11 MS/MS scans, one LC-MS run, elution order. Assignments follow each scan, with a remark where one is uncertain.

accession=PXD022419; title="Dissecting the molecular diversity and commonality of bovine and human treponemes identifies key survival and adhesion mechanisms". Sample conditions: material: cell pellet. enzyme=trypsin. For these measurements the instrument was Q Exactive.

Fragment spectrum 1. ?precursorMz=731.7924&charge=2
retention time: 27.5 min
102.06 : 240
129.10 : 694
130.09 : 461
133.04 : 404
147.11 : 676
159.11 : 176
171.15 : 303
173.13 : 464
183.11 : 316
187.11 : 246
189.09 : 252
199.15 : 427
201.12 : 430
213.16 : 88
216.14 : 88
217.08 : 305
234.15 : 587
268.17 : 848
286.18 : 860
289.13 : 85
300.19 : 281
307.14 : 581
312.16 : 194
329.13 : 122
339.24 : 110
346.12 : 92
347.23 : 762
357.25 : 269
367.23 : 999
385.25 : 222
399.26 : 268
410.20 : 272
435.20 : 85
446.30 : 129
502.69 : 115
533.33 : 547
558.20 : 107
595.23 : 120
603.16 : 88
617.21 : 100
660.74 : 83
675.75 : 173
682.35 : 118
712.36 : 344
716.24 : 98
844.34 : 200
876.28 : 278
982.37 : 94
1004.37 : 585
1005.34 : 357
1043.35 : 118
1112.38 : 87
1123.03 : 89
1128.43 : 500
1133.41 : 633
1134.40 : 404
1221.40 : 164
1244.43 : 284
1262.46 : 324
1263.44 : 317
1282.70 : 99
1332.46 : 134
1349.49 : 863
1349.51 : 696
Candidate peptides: no peptide assigned

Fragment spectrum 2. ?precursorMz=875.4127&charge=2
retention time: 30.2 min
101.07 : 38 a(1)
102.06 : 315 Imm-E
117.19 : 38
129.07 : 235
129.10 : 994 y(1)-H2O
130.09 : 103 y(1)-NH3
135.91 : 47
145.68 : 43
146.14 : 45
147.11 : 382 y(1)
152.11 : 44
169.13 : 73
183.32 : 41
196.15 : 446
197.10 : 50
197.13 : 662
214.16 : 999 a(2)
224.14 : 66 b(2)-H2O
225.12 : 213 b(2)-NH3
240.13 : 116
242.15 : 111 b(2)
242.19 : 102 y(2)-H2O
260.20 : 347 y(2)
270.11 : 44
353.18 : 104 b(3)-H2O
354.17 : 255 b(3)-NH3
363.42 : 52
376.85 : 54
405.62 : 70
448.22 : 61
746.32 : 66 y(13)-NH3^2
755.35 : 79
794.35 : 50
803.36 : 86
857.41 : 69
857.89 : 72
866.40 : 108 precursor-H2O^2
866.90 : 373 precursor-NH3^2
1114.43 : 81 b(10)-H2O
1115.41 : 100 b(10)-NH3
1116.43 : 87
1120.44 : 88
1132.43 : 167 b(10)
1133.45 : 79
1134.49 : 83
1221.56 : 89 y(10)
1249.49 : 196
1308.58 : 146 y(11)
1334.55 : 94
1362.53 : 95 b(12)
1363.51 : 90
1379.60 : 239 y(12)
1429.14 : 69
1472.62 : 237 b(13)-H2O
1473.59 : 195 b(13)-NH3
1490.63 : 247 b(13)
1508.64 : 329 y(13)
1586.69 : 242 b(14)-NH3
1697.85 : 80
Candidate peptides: {"QIEASSSEYDTEKLK plus a sodium ion in place of a proton (+21.982 Da), site not determined": "very likely, 90%"}

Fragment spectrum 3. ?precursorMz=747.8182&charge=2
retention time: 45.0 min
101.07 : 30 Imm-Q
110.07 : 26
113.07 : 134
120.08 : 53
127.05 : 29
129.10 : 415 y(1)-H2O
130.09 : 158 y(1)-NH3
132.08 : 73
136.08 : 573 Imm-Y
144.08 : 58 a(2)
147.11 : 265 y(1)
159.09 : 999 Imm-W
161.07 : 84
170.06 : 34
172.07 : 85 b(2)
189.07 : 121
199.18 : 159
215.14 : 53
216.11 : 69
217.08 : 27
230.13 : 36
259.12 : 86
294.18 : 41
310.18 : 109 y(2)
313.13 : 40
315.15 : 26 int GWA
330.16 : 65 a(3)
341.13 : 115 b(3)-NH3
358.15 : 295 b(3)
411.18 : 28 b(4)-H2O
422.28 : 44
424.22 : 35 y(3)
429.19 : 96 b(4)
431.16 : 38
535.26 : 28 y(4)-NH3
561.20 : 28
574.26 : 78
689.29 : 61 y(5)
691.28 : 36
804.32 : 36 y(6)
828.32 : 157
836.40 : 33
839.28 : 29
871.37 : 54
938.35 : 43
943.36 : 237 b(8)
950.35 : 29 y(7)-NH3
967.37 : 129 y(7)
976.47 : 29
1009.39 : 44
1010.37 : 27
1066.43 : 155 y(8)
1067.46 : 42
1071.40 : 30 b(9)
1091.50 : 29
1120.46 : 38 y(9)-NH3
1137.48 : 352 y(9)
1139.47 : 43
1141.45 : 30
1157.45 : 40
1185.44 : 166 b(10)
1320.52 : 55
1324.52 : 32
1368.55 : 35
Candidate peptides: {"NGWAVYDDQNYK, carrying a sodium ion in place of a proton (+21.982 Da) at an undetermined site": "very likely, 90%"}

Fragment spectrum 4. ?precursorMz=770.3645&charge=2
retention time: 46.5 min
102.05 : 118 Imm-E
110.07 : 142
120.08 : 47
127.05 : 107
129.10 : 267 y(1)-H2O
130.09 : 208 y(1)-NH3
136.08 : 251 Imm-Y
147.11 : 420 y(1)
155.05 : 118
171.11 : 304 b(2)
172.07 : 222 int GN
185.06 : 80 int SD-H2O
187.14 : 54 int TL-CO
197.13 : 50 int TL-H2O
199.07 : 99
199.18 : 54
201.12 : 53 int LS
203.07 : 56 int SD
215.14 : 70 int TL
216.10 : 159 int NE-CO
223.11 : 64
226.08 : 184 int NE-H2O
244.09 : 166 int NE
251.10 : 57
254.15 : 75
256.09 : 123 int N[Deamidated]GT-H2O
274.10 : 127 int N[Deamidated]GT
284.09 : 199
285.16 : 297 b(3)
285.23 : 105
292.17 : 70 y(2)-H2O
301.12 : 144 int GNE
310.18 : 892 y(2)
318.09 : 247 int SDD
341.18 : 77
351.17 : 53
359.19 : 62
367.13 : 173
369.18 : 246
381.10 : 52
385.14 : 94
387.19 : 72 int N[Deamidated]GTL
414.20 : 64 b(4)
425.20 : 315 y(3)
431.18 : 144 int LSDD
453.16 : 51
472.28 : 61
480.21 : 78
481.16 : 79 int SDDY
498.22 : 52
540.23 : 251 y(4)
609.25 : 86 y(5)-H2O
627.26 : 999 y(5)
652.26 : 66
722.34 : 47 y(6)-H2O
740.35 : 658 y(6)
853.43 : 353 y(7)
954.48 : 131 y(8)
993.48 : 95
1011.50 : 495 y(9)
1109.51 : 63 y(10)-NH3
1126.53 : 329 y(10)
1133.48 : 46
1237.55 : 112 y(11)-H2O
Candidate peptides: {"LGNEN[Deamidated]GTLLSDDYK": "near certain, 99%"}
PTMs: deamidation on N5
Error: +2.9 ppm
Backbone bonds with an ion: 12 of 13
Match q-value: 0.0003
Residues whose order the peaks leave open: L1-G2

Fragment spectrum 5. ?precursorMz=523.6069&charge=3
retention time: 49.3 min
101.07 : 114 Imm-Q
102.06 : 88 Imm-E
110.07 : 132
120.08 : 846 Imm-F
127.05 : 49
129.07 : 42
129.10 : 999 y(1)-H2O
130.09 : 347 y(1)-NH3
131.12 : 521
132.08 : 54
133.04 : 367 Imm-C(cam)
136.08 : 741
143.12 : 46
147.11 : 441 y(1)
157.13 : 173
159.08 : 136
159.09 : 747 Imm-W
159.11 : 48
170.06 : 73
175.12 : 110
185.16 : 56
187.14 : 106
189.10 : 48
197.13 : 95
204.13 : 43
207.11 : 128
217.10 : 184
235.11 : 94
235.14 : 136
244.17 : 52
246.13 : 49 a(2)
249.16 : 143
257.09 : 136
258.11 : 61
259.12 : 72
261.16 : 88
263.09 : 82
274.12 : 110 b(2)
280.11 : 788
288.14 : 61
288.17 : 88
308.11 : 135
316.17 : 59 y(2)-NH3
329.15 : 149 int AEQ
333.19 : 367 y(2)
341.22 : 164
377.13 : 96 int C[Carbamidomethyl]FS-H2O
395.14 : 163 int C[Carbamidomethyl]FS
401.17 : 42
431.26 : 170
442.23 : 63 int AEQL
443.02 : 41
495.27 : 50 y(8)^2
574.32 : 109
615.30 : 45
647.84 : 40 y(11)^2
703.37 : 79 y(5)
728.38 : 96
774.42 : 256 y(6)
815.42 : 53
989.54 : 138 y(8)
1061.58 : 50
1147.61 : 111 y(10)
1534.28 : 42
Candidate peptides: {"IC[Carbamidomethyl]FSASKAEQLWK selected as M+1": "near certain, 99%"}
PTMs: carbamidomethylation on C2
Backbone bonds with an ion: 7 of 12
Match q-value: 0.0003
Residues whose order the peaks leave open: I1-C2, S4-A5, S6-K7, E9-L11

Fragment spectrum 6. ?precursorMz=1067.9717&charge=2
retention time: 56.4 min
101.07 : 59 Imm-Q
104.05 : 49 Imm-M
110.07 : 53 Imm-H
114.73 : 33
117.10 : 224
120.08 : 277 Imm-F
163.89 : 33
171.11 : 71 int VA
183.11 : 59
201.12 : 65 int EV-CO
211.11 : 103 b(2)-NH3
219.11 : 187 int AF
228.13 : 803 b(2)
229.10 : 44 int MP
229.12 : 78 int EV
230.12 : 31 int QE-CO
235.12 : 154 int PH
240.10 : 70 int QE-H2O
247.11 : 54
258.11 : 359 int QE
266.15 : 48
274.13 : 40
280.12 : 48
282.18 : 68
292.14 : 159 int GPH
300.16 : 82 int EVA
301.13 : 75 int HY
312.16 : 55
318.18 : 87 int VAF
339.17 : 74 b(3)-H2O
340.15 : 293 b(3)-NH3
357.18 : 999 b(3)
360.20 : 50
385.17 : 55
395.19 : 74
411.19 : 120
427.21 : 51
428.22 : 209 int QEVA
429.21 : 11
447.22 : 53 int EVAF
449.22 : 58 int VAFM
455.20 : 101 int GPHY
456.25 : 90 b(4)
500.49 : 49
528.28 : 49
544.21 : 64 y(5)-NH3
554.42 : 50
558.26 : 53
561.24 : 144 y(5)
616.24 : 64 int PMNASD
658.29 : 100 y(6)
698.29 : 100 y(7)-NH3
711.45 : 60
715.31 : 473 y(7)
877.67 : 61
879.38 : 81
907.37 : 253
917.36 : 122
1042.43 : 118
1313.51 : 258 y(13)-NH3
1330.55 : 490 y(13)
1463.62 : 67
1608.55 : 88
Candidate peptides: {"VQEVAFMPMNASDGPHYGAN": "very likely, 90%"}
PTMs: none
Error: +1.9 ppm
Backbone bonds with an ion: 7 of 19
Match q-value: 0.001
Residues whose order the peaks leave open: V1-Q2, A5-M7, P8-D13, H16-N20

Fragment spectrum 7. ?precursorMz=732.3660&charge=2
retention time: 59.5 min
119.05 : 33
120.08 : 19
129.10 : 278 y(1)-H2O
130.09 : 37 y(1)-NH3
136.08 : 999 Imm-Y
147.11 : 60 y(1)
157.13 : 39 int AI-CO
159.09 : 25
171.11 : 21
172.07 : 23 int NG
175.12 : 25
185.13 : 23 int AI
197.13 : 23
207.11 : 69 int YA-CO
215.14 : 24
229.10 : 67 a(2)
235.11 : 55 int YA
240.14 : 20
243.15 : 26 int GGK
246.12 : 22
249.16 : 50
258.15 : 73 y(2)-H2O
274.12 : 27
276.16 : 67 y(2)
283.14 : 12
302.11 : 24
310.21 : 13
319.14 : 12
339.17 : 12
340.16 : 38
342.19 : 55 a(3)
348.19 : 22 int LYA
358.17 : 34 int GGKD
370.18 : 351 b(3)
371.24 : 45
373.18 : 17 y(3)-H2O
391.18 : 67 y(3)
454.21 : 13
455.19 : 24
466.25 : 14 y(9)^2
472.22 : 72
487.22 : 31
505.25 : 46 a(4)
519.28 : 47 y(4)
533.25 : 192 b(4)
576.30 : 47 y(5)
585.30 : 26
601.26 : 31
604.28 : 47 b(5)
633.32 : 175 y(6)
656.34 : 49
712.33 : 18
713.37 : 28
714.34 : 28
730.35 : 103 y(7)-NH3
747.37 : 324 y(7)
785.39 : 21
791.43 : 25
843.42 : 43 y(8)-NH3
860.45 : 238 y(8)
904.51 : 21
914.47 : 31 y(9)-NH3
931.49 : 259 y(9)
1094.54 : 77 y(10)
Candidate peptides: {"C[Pyro-carbamidomethyl]LLYAINGGKDEK": "likely, 70%"}

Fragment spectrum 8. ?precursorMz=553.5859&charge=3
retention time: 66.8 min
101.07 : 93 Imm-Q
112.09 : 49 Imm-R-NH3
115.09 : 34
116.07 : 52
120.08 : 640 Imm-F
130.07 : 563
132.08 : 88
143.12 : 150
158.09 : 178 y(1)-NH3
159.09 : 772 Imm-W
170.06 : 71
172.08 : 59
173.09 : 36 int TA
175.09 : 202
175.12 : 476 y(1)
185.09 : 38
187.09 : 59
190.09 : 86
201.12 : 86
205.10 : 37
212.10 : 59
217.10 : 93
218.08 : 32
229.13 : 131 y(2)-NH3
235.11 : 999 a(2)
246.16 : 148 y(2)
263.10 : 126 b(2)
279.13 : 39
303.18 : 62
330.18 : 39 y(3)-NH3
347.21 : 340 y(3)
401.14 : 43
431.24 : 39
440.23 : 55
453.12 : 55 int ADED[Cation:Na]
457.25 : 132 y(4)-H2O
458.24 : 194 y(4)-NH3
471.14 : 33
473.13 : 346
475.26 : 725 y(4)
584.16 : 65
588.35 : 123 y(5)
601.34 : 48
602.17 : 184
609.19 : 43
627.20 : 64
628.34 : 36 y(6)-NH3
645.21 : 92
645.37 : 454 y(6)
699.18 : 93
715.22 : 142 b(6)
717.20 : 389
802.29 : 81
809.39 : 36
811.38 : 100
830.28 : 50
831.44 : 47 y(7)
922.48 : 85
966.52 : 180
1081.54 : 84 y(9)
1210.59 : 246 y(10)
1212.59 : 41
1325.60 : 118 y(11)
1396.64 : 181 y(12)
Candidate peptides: {"DFADEDIWGIQTAR, carrying a sodium ion in place of a proton (+21.982 Da) at an undetermined site": "very likely, 90%"}

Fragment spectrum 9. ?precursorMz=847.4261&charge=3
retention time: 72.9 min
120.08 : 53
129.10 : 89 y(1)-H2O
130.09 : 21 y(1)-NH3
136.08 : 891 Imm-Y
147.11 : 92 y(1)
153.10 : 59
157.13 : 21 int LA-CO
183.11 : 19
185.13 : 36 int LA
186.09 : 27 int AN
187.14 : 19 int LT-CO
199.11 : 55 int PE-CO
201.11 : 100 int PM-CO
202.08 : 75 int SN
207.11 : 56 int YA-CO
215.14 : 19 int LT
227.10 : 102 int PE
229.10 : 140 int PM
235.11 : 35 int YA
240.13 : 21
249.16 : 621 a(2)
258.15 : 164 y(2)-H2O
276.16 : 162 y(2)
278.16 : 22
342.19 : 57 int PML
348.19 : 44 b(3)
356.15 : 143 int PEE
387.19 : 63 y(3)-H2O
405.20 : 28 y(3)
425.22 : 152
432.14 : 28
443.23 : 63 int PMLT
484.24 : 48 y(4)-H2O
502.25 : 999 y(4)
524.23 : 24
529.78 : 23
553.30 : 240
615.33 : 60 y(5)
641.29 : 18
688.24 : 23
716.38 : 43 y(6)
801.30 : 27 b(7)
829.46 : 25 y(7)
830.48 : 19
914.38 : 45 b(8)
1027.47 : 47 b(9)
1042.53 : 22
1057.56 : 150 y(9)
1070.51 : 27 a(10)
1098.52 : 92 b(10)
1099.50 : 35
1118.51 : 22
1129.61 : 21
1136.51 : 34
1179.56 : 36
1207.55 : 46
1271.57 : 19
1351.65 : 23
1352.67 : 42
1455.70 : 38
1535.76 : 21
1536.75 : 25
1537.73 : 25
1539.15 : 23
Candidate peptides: {"IYANDSDLLAISNAPMLTIPEEK and a sodium ion in place of a proton (+21.982 Da), position not fixed by the fragments": "very likely, 90%"}

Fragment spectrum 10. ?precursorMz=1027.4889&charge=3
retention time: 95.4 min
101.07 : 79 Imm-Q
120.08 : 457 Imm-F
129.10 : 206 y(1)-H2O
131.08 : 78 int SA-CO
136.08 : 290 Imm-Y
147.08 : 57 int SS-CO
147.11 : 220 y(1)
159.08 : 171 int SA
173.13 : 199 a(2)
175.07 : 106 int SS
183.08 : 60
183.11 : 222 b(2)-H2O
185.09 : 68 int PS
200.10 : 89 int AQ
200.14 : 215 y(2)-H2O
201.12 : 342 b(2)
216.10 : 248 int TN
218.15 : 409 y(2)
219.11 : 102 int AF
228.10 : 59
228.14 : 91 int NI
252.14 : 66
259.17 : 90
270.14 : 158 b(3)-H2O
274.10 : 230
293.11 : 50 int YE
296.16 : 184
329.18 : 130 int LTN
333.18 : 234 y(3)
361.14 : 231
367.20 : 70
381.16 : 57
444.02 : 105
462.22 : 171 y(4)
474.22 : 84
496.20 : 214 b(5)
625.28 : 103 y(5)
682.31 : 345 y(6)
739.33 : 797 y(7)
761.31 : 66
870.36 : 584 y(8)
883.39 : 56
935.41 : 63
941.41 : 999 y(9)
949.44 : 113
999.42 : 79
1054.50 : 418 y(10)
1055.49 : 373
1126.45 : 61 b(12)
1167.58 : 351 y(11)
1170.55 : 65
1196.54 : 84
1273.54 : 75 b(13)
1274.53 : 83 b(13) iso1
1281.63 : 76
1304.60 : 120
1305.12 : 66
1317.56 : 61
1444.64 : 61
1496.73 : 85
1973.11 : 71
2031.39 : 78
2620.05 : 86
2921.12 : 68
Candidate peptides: {"ISSADPSNSSSAFAQLTNILLAMGGYEDAK, carrying a sodium ion in place of a proton (+21.982 Da) at an undetermined site": "very likely, 90%"}

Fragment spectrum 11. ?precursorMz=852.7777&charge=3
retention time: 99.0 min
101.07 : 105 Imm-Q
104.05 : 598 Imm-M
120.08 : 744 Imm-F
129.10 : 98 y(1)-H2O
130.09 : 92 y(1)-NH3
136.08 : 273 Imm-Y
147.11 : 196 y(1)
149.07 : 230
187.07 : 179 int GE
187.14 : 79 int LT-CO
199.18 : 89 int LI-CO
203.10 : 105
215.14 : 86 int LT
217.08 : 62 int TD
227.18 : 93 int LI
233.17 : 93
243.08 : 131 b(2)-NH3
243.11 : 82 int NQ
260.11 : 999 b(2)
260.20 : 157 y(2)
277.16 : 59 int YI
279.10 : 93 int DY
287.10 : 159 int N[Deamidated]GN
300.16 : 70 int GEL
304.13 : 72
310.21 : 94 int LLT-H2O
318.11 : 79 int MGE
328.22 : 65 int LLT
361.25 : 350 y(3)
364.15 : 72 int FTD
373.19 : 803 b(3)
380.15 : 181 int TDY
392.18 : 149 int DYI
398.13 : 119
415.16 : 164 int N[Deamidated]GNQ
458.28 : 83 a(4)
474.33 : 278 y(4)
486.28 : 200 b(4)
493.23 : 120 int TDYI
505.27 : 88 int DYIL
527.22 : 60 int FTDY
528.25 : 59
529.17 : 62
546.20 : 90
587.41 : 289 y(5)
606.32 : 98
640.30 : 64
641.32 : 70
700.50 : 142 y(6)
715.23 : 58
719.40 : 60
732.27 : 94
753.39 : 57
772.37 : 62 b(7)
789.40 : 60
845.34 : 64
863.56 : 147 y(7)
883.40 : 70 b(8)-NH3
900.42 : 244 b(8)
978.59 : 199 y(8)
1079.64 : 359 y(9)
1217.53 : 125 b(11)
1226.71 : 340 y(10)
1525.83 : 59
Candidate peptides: {"MQLIN[Deamidated]GNQMGELFTDYILLTLK": "very likely, 85%", "MQLINGN[Deamidated]QMGELFTDYILLTLK": "long shot, 10%"}
PTMs: deamidation on N5
Error: +3.8 ppm
Backbone bonds with an ion: 16 of 21
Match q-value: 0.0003
Residues whose order the peaks leave open: M1-Q2, N5-N7, M9-E11